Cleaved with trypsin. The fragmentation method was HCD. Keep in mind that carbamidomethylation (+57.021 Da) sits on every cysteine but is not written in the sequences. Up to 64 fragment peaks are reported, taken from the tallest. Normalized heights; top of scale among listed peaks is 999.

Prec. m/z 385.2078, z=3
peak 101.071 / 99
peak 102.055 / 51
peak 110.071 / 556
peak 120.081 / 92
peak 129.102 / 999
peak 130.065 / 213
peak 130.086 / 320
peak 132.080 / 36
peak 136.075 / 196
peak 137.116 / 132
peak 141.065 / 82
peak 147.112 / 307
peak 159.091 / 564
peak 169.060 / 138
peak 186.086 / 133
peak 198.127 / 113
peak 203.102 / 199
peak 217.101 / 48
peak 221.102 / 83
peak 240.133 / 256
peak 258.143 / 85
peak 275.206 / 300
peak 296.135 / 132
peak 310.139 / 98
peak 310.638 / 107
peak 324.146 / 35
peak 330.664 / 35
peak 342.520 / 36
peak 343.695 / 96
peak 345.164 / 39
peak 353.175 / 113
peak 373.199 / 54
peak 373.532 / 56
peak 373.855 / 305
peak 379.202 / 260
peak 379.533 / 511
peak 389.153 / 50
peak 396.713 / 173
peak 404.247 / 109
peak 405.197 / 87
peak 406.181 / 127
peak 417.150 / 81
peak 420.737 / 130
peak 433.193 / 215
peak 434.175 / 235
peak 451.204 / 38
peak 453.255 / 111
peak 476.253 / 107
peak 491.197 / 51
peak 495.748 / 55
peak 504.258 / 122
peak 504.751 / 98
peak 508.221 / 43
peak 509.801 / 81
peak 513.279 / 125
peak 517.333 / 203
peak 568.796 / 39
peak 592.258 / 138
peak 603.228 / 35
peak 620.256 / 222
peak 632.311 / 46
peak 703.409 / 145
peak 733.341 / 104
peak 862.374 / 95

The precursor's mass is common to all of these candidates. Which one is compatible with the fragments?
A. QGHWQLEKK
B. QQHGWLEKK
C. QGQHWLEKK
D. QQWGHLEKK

C
A count of matched b and y ions gives 7 for A, 8 for B, 10 for C and 6 for D.

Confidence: confident, 99%
Peak assignments:
101.07 → a(1)
102.06 → immonium E
110.07 → immonium H
129.10 → y(1)-H2O
130.09 → y(1)-NH3
147.11 → y(1)
159.09 → immonium W
169.06 → b(2)-NH3
186.09 → b(2)
217.10 → b(4)-H2O²⁺
240.13 → EK-H2O internal
258.14 → EK internal
275.21 → y(2)
296.14 → b(3)-H2O
310.14 → b(5)-H2O²⁺
324.15 → HW internal
342.52 → y(8)³⁺
343.70 → y(5)-NH3²⁺
379.20 → parent-H2O³⁺
379.53 → parent-NH3³⁺
404.25 → y(3)
420.74 → y(6)²⁺
433.19 → b(4)-H2O
434.18 → b(4)-NH3
451.20 → b(4)
476.25 → y(7)-NH3²⁺
504.26 → b(8)²⁺
513.28 → y(8)²⁺
517.33 → y(4)
620.26 → b(5)-NH3
703.41 → y(5)
733.34 → b(6)-NH3
862.37 → b(7)-NH3